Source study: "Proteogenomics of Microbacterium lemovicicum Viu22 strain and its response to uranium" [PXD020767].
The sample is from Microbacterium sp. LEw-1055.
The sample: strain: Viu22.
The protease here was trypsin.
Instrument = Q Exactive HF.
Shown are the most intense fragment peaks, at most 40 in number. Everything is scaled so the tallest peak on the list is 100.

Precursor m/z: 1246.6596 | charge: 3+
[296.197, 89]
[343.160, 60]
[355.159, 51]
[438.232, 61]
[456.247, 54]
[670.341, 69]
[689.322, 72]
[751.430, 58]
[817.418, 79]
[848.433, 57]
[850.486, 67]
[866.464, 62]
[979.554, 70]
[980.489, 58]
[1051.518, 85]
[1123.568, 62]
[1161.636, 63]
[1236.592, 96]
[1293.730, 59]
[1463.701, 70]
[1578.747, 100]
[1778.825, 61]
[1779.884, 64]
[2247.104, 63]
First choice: VPVPTGSIVDLTIVTPAEGLTVDQVNAAYKEAAADGR (prob. 90%)
Mods: none; Calculated monoisotopic mass: 3736.9523 Da; Error: +1.2 ppm; Explained intensity: 61%; Bonds covered: 10 of 36; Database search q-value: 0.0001; Observed mass: 3736.957 Da; Residues the ladder does not order: V1-V3, P4-I8, V9-T15, P16-V22, Q24-V25, N26-A27, E31-R37
Annotation: [(296.197, "b3"), (343.160, "int(VDQ)"), (355.159, "int(PAEG)"), (456.247, "int(PTGSI)"), (689.322, "y7"), (751.430, "b8"), (817.418, "y8"), (980.489, "y9"), (1051.518, "y10"), (1123.568, "y22++"), (1161.636, "b12-H2O"), (1236.592, "y12"), (1463.701, "y14"), (1578.747, "y15")]